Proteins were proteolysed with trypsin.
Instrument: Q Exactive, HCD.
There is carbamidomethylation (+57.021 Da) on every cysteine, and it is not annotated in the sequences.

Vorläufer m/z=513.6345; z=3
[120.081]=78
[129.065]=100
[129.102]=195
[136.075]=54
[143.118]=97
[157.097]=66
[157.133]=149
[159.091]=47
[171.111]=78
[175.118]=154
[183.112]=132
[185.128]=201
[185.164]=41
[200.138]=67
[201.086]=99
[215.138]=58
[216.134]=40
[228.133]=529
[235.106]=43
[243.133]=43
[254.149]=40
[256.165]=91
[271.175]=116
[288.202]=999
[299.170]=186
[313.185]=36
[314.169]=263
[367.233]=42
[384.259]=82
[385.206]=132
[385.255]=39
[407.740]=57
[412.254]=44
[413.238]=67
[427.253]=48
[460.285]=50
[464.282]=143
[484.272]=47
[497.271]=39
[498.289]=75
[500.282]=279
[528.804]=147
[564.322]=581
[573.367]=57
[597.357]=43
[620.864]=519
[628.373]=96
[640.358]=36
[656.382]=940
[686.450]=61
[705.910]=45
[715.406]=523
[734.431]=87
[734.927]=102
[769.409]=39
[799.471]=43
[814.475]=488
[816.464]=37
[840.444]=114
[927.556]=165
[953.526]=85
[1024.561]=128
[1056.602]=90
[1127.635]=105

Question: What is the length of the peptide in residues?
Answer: Residues: 15.

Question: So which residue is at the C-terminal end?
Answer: Arginine, i.e. R.

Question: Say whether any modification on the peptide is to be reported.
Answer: No.

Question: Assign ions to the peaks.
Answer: 175.118 -> y1; 288.202 -> y2; 500.282 -> y4; 628.373 -> y5; 715.406 -> y6; 814.475 -> y7; 407.740 -> y7^2+; 927.556 -> y8; 464.282 -> y8^2+; 1056.602 -> y9; 528.804 -> y9^2+; 1127.635 -> y10; 564.322 -> y10^2+; 620.864 -> y11^2+; 656.382 -> y12^2+; 705.910 -> y13^2+; 734.431 -> y14^2+; 129.065 -> b2; 228.133 -> b3; 299.170 -> b4; 412.254 -> b5; 271.175 -> y2-NH3; 200.138 -> a3; 384.259 -> a5; 129.102 -> int. GV-CO; 143.118 -> int. VA-CO; 157.097 -> int. GV; 157.133 -> int. AL-CO; 171.111 -> int. VA; 185.128 -> int. AL; 201.086 -> int. AE; 215.138 -> int. EI-CO; 216.134 -> int. SK; 243.133 -> int. EI; 256.165 -> int. ALA; 313.185 -> int. SKP; 314.169 -> int. LAE; 385.206 -> int. ALAE; 413.238 -> int. AEIV; 427.253 -> int. LAEI; 734.927 -> y14^2+ iso1

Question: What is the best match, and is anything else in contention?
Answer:
  AGVALAEIVSKPDLR	almost certain, 99%